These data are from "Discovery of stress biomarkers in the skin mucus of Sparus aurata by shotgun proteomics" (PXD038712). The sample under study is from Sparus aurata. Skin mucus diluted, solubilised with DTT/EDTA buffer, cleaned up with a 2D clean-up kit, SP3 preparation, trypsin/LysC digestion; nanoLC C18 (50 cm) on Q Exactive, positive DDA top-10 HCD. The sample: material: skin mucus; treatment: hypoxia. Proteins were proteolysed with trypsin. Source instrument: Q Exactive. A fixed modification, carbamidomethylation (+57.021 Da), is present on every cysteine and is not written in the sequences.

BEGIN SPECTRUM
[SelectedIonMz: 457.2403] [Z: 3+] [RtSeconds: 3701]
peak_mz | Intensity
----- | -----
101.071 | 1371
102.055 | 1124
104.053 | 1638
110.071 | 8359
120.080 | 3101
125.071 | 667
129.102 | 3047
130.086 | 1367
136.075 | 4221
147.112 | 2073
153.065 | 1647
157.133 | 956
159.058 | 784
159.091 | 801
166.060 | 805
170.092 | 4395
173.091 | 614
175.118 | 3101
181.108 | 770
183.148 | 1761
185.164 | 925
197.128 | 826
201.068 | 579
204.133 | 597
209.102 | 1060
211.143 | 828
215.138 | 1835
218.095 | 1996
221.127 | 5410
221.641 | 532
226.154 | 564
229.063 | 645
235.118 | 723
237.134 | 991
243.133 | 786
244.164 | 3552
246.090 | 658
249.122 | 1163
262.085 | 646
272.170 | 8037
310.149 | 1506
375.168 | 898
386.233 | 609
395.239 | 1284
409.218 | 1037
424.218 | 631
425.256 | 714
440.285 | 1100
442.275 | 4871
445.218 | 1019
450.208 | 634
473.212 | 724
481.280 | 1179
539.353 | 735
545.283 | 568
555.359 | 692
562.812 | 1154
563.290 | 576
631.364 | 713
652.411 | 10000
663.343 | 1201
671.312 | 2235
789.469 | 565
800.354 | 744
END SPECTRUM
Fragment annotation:
y6 652.411
immonium H 110.071
y4 442.275
immonium Y 136.075
y1 175.118
a2 218.095
immonium M 104.053
int. TAH 310.149
y7²⁺ 395.239
y9²⁺ 481.280
y10²⁺ 562.812
int. YTAH 473.212
y5 555.359
b2 246.090
b2-NH3 229.063
y7 789.469
y4²⁺ 221.641
Proposed peptide: NMYTAHPLPIGR, 0.99
Explained intensity: 39%